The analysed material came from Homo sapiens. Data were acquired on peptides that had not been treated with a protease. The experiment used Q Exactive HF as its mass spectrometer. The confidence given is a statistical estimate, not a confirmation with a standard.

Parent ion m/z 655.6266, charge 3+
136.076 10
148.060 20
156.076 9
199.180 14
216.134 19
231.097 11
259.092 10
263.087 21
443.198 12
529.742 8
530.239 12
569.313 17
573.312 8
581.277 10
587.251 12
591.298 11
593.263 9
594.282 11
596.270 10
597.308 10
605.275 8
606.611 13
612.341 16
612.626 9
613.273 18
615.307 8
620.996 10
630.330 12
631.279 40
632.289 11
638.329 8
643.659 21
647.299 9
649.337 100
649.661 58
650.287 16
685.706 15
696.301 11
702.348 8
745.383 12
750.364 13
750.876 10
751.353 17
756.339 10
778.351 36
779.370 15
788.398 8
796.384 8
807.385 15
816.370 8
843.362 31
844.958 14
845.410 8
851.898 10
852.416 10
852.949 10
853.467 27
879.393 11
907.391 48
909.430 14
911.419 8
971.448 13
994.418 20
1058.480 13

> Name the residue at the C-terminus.
It is glutamate (E).

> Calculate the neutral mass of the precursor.
That works out to 1963.858 Da: (m/z − 1.00728) × 3.

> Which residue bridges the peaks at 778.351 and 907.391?
The gap equals 129.040 and corresponds to glutamate (E), which has a residue mass of 129.043.

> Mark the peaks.
m/z 148.060: y1 +E
m/z 263.087: y2 +D
m/z 593.263: y5 +KMA
m/z 843.362: y7 +SY
m/z 971.448: y8 +K
m/z 1058.480: y9 +S
m/z 529.742: y9²⁺
m/z 443.198: b4
m/z 530.239: b5 +S
m/z 631.279: b6 +T
m/z 778.351: b7 +F
m/z 907.391: b8 +E
m/z 994.418: b9 +S
m/z 605.275: b11²⁺ +KS
m/z 816.370: b14²⁺ +YKM
m/z 851.898: b15²⁺ +A
m/z 156.076: b3-NH3²⁺
m/z 613.273: b6-H2O
m/z 596.270: b11-H2O²⁺
m/z 879.393: a8
m/z 136.076: imm(Y)

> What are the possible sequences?
NRGDSTFESKSYKMADE
Match probability: 99%
Alternative assignments: none close